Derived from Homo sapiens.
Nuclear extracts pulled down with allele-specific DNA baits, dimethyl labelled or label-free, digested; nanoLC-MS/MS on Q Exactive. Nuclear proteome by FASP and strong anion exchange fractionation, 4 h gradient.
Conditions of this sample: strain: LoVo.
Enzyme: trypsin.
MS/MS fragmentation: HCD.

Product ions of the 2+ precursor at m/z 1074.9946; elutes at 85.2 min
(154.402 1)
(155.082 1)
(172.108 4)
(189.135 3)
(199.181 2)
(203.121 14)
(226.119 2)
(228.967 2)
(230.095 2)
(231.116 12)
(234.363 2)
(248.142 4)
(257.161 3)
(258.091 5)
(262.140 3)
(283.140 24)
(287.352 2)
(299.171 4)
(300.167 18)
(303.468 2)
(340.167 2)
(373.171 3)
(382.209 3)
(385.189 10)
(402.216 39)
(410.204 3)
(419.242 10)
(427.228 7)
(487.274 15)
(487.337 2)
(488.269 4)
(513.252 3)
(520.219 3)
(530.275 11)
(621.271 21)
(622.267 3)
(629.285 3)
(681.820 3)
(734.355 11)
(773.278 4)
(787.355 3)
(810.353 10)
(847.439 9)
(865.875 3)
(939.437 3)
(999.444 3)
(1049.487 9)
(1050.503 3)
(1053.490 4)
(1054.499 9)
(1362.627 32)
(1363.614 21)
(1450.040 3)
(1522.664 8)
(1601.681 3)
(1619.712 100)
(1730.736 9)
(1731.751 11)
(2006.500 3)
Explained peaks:
y_14 1619.712
b_3 402.216
y_12 1362.627
y_5 621.271
y_15-NH3 isotope 1731.751
y_6 734.355
b_4 530.275
b_3-NH3 385.189
y_14^2+ 810.353
y_15-NH3 1730.736
y_7 847.439
y_9 1049.487
y_13 1522.664
internal PC[Carbamidomethyl] 258.091
y_4 520.219
internal KQ 257.161
y_2 262.140
b_6 787.355
y_14-H2O 1601.681
y_3-H2O 373.171
y_12^2+ 681.820
b_4-NH3 513.252
y_15-NH3^2+ 865.875
internal QP 226.119
internal PC[Carbamidomethyl]-CO 230.095
Leading candidate: [Carbamyl]-MVKQPC[Carbamidomethyl]PSESDIITEEDK [0.95]
Modifications: carbamylation on the N-terminus and carbamidomethylation on C6 | Calculated mass: 2147.9715 Da | Share of listed intensity explained: 61% | Organism: Homo sapiens | Observed mass: 2147.975 Da | Order not fixed by the main ion series: M1-K3, P7-E9, S10-D11, D17-K18